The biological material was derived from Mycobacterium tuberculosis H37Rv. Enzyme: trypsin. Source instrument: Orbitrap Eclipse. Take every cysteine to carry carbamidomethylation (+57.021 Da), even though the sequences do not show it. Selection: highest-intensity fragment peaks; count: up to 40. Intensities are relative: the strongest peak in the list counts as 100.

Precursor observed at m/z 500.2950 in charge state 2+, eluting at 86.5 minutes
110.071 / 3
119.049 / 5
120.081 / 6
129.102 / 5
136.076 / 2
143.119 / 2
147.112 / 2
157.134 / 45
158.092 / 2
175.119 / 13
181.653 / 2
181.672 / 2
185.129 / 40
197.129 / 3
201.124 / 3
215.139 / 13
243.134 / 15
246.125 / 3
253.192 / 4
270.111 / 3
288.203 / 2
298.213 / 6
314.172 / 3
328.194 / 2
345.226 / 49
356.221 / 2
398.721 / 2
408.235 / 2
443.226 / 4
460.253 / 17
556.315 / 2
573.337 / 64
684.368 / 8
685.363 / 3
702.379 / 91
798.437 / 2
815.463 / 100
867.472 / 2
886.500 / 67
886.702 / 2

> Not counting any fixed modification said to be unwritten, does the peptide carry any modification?
No, nothing to report.

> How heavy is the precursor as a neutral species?
998.575 Da, i.e. (m/z − 1.00728) × 2.

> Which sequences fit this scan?
IAIELDGLR (almost certain, 99%)

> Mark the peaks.
157.134	a2
158.092	y1-NH3
175.119	y1
185.129	b2
215.139	int. IE-CO
243.134	int. IE
288.203	y2
298.213	b3
314.172	int. AIE
328.194	y3-NH3
345.226	y3
356.221	int. IEL
408.235	y7++
443.226	y4-NH3
460.253	y4
556.315	y5-NH3
573.337	y5
684.368	y6-H2O
702.379	y6
798.437	y7-NH3
815.463	y7
886.500	y8